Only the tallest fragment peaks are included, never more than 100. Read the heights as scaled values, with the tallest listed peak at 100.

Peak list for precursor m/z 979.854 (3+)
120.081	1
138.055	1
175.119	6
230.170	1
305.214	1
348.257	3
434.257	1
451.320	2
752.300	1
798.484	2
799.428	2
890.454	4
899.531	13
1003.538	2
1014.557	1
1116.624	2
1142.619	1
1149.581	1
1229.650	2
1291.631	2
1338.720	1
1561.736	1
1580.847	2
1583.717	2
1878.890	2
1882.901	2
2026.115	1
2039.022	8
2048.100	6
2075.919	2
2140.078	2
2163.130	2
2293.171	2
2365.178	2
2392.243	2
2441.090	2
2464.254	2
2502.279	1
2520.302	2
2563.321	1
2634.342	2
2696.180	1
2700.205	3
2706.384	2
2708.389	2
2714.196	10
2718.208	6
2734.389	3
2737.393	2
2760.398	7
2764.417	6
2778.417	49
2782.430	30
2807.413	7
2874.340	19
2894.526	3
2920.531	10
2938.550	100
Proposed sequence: [+304.2071]-NQVEDLLVTLEQSGADTPQVVLSR plus a sodium ion in place of a proton (+21.982 Da), site not determined
Match confidence: 90%
Protein: Nicastrin (Ncstn, Q8CGU6) | Residues: 391-414 | Organism: Rattus norvegicus
Assignments:
y1	175.119
y7	798.484
y8	899.531
y9	1014.557
y11	1142.619
y12	1229.650
y19	2048.100
y20	2163.130
b5	890.454
b6	1003.538
b7	1116.624
b11	1580.847
b16	2039.022
b17	2140.078
b19	2365.178
b20	2464.254
b21	2563.321
y23-NH3	2502.279
whole tag	305.214

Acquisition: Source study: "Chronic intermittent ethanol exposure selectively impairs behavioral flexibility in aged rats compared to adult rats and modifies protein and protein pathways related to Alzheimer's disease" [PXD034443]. Species sampled: Rattus norvegicus. Experimental condition: material: hippocampus; time: aged (70 weeks old at start); tmt mix: ethanol gavage and water gavage rats; fraction: 22. Protein cleavage by trypsin. The experiment used Q Exactive HF as its mass spectrometer.